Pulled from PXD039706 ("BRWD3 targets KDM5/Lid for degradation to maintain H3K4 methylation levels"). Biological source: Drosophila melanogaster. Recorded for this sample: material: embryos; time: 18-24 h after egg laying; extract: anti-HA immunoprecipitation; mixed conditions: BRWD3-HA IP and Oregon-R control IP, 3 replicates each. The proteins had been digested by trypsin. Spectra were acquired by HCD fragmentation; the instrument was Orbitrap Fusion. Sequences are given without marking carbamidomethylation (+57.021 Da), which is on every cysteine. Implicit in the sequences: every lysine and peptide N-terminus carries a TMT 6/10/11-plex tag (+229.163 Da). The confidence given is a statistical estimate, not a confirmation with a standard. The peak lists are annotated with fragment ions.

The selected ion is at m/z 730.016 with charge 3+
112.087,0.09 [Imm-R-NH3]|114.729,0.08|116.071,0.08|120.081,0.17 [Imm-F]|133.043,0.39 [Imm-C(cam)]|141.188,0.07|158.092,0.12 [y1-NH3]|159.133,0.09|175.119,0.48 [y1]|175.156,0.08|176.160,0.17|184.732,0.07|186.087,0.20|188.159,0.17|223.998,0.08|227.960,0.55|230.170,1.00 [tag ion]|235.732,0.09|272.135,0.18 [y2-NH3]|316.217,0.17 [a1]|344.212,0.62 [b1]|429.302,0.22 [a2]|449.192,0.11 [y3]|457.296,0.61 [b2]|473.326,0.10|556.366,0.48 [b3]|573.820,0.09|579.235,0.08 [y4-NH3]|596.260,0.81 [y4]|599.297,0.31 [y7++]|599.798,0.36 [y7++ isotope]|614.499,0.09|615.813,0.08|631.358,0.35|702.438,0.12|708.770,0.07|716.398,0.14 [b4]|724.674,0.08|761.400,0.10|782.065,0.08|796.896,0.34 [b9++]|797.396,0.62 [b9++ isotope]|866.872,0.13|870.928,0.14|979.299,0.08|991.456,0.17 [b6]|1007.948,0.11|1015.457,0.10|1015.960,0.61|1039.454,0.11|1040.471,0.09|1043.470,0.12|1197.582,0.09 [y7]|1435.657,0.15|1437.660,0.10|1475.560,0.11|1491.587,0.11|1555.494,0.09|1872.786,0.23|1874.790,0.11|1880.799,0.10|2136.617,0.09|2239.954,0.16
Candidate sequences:
1. NIVCCDKEDFCNR - 0.99
PTMs: only the fixed ones
Molecular formula: C84[13C]8H148N24[15N]2O29S3
Calculated monoisotopic mass: 2187.0277 Da
Share of listed intensity explained: 57%
Bonds covered: 8 of 12
Observed mass: 2187.026 Da